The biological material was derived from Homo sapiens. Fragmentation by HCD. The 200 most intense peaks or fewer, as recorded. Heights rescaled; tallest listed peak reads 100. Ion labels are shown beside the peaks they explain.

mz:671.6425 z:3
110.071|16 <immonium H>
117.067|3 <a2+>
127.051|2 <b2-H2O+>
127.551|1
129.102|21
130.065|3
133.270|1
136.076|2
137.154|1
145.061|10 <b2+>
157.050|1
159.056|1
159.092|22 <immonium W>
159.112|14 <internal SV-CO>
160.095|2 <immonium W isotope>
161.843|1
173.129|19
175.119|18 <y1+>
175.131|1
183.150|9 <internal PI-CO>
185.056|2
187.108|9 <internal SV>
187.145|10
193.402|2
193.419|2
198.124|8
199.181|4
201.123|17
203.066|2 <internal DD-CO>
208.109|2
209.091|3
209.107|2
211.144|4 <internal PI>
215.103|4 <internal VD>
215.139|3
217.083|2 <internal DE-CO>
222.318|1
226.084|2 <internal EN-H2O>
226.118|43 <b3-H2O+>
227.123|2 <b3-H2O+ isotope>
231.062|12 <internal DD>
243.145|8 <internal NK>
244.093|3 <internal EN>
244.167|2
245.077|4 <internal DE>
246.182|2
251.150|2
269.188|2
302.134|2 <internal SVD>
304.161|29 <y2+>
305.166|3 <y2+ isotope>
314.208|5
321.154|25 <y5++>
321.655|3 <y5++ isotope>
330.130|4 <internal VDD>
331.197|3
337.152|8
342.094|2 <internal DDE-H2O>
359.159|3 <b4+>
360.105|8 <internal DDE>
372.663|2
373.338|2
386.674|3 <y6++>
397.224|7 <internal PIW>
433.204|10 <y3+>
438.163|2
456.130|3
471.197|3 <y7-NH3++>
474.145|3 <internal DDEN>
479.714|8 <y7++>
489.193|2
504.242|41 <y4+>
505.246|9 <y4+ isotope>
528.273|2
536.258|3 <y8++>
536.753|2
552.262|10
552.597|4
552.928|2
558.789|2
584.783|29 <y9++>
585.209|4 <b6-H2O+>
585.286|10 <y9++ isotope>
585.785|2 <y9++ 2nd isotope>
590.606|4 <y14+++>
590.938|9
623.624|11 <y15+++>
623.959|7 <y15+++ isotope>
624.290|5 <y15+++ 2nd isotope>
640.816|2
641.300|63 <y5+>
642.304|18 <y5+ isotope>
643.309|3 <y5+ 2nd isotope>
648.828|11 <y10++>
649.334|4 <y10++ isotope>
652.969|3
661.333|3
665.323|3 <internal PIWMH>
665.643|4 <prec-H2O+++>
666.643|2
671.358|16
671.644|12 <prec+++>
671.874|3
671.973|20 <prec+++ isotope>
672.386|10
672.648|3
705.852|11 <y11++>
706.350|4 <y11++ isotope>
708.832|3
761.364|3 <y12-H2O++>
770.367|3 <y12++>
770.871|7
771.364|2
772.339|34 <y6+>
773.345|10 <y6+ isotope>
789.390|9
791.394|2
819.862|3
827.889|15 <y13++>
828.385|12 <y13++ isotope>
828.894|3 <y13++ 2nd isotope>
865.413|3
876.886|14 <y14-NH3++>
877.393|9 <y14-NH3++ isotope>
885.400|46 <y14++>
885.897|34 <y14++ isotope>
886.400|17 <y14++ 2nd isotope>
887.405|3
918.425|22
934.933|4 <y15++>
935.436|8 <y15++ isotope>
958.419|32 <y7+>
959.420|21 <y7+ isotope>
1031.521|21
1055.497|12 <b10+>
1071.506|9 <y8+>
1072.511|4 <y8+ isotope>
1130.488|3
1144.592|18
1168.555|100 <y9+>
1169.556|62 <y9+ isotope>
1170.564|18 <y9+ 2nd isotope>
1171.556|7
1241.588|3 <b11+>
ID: GSVDDENKPIWMHAEER
Confidence: 0.99
Other contenders: none
Modified residues: none
Molecular formula: C85H129N25O30S
Precursor mass error: -0.1 ppm
Intensity explained: 77%
Backbone bonds with an ion: 15 of 16
Protein: Kinesin light chain 1 (KLC1, Q07866)
Observed mass: 2011.906 Da
Residues whose order the peaks leave open: G1-S2